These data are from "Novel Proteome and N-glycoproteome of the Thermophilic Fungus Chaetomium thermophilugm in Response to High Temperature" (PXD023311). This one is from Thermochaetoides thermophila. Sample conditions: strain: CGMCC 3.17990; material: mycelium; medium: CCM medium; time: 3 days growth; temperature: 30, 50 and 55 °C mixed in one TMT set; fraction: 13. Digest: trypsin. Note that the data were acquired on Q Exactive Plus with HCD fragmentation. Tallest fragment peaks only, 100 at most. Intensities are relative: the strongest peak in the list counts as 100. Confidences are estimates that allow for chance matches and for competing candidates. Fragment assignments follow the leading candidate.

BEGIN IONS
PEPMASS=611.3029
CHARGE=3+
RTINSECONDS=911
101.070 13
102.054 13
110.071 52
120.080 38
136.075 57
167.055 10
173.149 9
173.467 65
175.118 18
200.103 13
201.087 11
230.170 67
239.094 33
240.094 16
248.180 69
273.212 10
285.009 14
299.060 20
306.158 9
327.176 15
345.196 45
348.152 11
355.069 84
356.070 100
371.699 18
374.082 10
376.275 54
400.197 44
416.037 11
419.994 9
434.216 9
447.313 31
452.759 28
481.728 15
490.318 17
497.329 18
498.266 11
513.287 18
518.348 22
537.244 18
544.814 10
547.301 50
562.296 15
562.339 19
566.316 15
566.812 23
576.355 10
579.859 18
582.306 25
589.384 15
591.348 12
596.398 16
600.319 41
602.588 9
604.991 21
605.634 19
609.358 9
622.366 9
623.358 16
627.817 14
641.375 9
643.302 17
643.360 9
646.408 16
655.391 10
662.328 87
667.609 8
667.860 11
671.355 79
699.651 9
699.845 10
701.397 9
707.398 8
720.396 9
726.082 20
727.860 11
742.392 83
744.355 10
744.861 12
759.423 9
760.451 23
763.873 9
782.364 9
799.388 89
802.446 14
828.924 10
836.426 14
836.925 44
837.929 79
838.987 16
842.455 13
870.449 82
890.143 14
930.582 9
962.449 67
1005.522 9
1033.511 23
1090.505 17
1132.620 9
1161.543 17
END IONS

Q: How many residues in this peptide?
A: 14 residues in total.

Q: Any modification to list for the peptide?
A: Yes. The peptide carries the following: a TMT 6/10/11-plex tag on the N-terminus.

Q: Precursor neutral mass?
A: It is 1830.887 Da, since (m/z − 1.00728) × 3 gives that value.

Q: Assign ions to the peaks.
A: 101.070 is Imm-Q, 110.071 is Imm-H, 136.075 is Imm-Y, 175.118 is y1, 200.103 is internal AQ, 230.170 is intact tag, 306.158 is y2, 345.196 is b1, 400.197 is y6^2+, 434.216 is y3, 481.728 is y7^2+, 513.287 is b3, 537.244 is y8-NH3^2+, 547.301 is y4, 582.306 is b4-H2O, 600.319 is b4, 643.302 is b10^2+, 643.360 is a5, 662.328 is y5, 671.355 is b5, 699.845 is b11^2+, 742.392 is b6, 744.355 is y13^2+, 744.861 is y13^2+ 13C, 763.873 is b12^2+, 782.364 is y6-NH3, 799.388 is y6, 842.455 is a7, 870.449 is b7, 962.449 is y7, 1005.522 is a8, 1033.511 is b8, 1090.505 is y8, 1161.543 is y9

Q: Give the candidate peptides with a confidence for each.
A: (tmt)-DPASAAQYHDLQMR
P(correct): 0.99

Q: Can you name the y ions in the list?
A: y1, y2, y3, y4, y5, y6, y7, y8, y9 and y13.